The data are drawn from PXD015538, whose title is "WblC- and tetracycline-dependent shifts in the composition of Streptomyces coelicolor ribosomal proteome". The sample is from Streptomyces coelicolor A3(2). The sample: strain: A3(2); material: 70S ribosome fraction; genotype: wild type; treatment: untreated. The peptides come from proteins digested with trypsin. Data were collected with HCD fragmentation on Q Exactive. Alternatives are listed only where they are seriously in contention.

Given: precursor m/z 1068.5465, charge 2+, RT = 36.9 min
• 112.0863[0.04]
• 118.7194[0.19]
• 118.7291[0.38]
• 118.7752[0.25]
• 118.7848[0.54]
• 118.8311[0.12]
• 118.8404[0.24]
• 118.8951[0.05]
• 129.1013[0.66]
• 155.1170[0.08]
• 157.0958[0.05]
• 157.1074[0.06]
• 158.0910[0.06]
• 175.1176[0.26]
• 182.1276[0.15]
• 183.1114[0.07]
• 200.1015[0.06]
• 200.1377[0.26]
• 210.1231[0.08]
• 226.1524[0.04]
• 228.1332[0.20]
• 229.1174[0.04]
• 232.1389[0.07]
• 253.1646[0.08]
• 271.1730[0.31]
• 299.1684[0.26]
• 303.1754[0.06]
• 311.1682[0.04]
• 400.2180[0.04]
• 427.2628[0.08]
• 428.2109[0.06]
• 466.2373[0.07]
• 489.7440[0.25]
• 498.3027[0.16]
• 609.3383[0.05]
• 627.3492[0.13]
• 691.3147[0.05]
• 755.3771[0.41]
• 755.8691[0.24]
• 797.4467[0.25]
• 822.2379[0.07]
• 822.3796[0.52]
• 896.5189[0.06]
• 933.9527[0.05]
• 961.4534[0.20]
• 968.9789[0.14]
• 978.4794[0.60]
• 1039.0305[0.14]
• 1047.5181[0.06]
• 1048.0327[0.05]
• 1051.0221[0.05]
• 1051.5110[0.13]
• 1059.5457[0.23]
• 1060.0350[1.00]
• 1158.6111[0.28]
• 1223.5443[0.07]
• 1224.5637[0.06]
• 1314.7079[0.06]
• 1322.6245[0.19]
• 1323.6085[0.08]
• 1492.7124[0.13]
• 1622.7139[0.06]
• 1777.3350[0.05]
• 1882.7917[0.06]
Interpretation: AKAAGVEAVVFDRGGNQYAGR
ID confidence: almost certain
Other candidates: none found
Mods: none
Calculated monoisotopic mass: 2135.0872 Da
Mass error: -4.1 ppm
Backbone bonds with an ion: 12 of 20
Protein match: Large ribosomal subunit protein uL18 (rplR, P46788)
Residues: 92-112
Organism: Streptomyces coelicolor
Measured neutral mass: 2135.078 Da
Order taken from the database: A1-K2, A4-V6, A8-V9, F11-D12, G14-Q17
Annotated peaks:
• 112.0863[0.04] = immonium R-NH3
• 118.7194[0.19] = ?
• 118.7291[0.38] = ?
• 118.7752[0.25] = ?
• 118.7848[0.54] = ?
• 118.8311[0.12] = ?
• 118.8404[0.24] = ?
• 118.8951[0.05] = ?
• 129.1013[0.66] = int. GV-CO
• 155.1170[0.08] = ?
• 157.0958[0.05] = int. GV
• 157.1074[0.06] = y1-H2O
• 158.0910[0.06] = y1-NH3
• 175.1176[0.26] = y1
• 182.1276[0.15] = b2-H2O
• 183.1114[0.07] = b2-NH3
• 200.1015[0.06] = int. AAG
• 200.1377[0.26] = b2
• 210.1231[0.08] = ?
• 226.1524[0.04] = ?
• 228.1332[0.20] = int. AGV
• 229.1174[0.04] = int. VE
• 232.1389[0.07] = y2
• 253.1646[0.08] = b3-H2O
• 271.1730[0.31] = b3
• 299.1684[0.26] = int. AAGV
• 303.1754[0.06] = y3
• 311.1682[0.04] = ?
• 400.2180[0.04] = ?
• 427.2628[0.08] = ?
• 428.2109[0.06] = ?
• 466.2373[0.07] = y4
• 489.7440[0.25] = ?
• 498.3027[0.16] = b6
• 609.3383[0.05] = ?
• 627.3492[0.13] = ?
• 691.3147[0.05] = y6-NH3
• 755.3771[0.41] = y14^2
• 755.8691[0.24] = ?
• 797.4467[0.25] = b9
• 822.2379[0.07] = ?
• 822.3796[0.52] = y8
• 896.5189[0.06] = b10
• 933.9527[0.05] = ?
• 961.4534[0.20] = y9-NH3
• 968.9789[0.14] = y19^2
• 978.4794[0.60] = y9
• 1039.0305[0.14] = ?
• 1047.5181[0.06] = ?
• 1048.0327[0.05] = ?
• 1051.0221[0.05] = ?
• 1051.5110[0.13] = ?
• 1059.5457[0.23] = prec-H2O^2
• 1060.0350[1.00] = prec-NH3^2
• 1158.6111[0.28] = b12
• 1223.5443[0.07] = y11-NH3
• 1224.5637[0.06] = ?
• 1314.7079[0.06] = b13
• 1322.6245[0.19] = y12-NH3
• 1323.6085[0.08] = ?
• 1492.7124[0.13] = y14-NH3
• 1622.7139[0.06] = ?
• 1777.3350[0.05] = ?
• 1882.7917[0.06] = ?